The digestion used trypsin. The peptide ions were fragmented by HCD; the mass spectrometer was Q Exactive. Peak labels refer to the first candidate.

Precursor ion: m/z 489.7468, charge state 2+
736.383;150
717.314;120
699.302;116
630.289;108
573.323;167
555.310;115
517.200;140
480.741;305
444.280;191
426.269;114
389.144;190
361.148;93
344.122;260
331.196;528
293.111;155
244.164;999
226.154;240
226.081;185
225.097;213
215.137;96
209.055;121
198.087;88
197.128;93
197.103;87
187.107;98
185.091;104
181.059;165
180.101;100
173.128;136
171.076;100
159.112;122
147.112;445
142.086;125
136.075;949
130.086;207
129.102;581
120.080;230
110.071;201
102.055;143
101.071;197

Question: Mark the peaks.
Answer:
- 147.112: y1
- 244.164: y2
- 331.196: y3
- 444.280: y4
- 573.323: y5
- 736.383: y6
- 129.102: y1-18
- 130.086: y1-17
- 226.154: y2-18
- 426.269: y4-18
- 555.310: y5-18
- 225.097: b2-18
- 226.081: b2-17
- 389.144: b3-17
- 517.200: b4-18
- 630.289: b5-18
- 717.314: b6-18
- 101.071: a1
- 480.741: p-18^2
- 185.091: internal SP
- 293.111: internal YE
- 102.055: immonium E
- 136.075: immonium Y

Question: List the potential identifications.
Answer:
1. QNYELSPK (confidence 99%)

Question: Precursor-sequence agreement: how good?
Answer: The m/z calculates to 489.7482, so the error is -2.8 ppm.

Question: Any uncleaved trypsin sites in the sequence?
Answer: None present.